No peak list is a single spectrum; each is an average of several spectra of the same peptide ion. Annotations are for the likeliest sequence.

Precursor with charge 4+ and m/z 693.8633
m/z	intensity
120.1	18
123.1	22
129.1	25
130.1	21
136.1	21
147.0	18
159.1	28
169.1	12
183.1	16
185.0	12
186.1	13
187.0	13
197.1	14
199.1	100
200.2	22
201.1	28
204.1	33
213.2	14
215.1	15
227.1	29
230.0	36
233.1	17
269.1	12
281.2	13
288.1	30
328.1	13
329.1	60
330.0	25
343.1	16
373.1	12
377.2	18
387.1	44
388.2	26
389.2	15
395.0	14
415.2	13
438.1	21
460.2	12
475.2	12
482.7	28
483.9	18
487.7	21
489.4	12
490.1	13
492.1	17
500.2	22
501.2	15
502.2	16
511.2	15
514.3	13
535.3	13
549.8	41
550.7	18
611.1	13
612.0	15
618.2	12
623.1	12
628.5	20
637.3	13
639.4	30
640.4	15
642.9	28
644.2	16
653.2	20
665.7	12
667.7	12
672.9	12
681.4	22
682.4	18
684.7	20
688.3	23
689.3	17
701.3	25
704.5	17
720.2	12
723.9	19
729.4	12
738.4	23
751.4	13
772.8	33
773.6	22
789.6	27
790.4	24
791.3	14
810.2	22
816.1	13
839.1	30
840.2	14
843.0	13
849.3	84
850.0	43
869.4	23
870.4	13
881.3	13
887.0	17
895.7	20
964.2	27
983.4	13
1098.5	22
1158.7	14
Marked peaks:
147.0 y1
204.1 y2
502.2 y5
639.4 y6
738.4 y7
681.4 y13^2+
789.6 y15^2+
839.1 y16^2+
895.7 y17^2+
964.2 y18^2+
1158.7 y21^2+
772.8 y21^3+
849.3 y23^3+
227.1 b2
328.1 b3
983.4 b8
129.1 y1-H2O
199.1 a2
120.1 immonium F
640.4 y6 13C
Best match: LLTQ(deam)FLEHLVSEGSQDVHVHNALGK (90%); or LLTQFLEHLVSEGSQ(deam)DVHVHNALGK (5%)
The site of the modification is ambiguous.
Formula: C123H194N34O39
Calculated monoisotopic mass: 2771.4242 Da
Matched intensity: 28%
Cleavages seen: 13 of 24

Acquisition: Sampled organism(s): Zea mays. Fragmentation mode: HCD. Fragment tolerance: 0.5 m/z.